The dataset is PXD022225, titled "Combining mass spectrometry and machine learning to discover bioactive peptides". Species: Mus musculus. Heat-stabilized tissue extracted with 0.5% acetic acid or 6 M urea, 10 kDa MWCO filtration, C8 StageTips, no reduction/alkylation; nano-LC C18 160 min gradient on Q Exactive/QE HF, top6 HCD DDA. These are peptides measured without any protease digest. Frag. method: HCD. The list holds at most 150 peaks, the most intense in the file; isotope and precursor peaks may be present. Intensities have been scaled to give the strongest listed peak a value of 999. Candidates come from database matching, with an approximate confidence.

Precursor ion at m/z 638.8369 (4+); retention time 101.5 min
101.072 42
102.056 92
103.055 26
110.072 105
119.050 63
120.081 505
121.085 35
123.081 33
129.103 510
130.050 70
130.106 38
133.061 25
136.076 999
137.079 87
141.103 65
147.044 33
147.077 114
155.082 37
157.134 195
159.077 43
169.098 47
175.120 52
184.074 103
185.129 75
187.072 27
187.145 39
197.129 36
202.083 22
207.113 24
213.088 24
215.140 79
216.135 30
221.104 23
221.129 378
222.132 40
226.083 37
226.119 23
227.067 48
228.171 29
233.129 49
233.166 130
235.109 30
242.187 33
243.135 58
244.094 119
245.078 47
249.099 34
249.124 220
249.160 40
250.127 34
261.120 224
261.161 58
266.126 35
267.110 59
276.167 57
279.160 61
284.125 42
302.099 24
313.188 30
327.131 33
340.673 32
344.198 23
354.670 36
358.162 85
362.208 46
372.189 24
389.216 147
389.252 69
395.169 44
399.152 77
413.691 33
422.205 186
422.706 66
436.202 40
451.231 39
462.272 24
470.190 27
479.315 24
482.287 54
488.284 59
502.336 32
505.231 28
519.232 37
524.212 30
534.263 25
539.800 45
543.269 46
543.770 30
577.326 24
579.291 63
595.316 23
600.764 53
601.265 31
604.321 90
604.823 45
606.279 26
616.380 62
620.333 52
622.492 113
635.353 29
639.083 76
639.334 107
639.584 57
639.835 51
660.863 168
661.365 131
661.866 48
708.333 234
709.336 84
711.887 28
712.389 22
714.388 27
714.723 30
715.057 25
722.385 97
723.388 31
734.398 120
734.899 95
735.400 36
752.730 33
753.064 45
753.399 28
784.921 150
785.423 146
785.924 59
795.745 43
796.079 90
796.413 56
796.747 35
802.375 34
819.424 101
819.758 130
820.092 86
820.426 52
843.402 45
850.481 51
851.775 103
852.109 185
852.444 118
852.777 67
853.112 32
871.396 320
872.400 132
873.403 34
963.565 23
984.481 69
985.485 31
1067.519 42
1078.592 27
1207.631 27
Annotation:
147.077 → y(1)
261.120 → y(2)
389.216 → y(3)
488.284 → y(4)
635.353 → y(5)
722.385 → y(6)
850.481 → y(7)
963.565 → y(8)
482.287 → y(8) 2+
1078.592 → y(9)
539.800 → y(9) 2+
1207.631 → y(10)
604.321 → y(10) 2+
660.863 → y(11) 2+
734.398 → y(12) 2+
784.921 → y(13) 2+
185.129 → b(2)
451.231 → b(4)
226.119 → b(4) 2+
579.291 → b(5)
708.333 → b(6)
354.670 → b(6) 2+
871.396 → b(7)
436.202 → b(7) 2+
984.481 → b(8)
543.269 → b(9) 2+
130.050 → y(1)-NH3
244.094 → y(2)-NH3
372.189 → y(3)-NH3
595.316 → y(10)-H2O 2+
1067.519 → b(9)-H2O
534.263 → b(9)-H2O 2+
843.402 → b(14)-NH3 2+
157.134 → a(2)
187.145 → int IT-CO
197.129 → int IT-H2O
207.113 → int SF-CO
215.140 → int IT
216.135 → int KS
221.129 → int TF-CO
227.067 → int ED-H2O
228.171 → int VK
233.166 → int FL-CO
235.109 → int SF
242.187 → int LK
243.135 → int LE
245.078 → int ED
249.099 → int EH-H2O
249.124 → int TF
261.161 → int FL
266.126 → int HQ
267.110 → int EH
344.198 → int ITF-H2O
358.162 → int LED
362.208 → int ITF
395.169 → int EHQ
462.272 → int KSFV
505.231 → int FLED
524.212 → int EHQE
101.072 → imm Q
102.056 → imm E
110.072 → imm H
120.081 → imm F
136.076 → imm Y
121.085 → imm F iso1
137.079 → imm Y iso1
222.132 → int TF-CO iso1
250.127 → int TF iso1
543.770 → b(9) 2+ iso1
604.823 → y(10) 2+ iso1
661.365 → y(11) 2+ iso1
661.866 → y(11) 2+ iso2
709.336 → b(6) iso1
723.388 → y(6) iso1
734.899 → y(12) 2+ iso1
735.400 → y(12) 2+ iso2
785.423 → y(13) 2+ iso1
785.924 → y(13) 2+ iso2
872.400 → b(7) iso1
873.403 → b(7) iso2
985.485 → b(8) iso1
Top hit: ALEHQEYITFLEDLKSFVKNQ
Posterior probability: 0.99
Modified residues: none
Molecular formula: C117H178N28O36
Theoretical neutral mass: 2551.2959 Da
Share of listed intensity explained: 64%
Bond coverage: 18 of 20
Species: Mus musculus
Precursor neutral mass: 2551.318 Da
Order taken from the database: A1-L2, E3-H4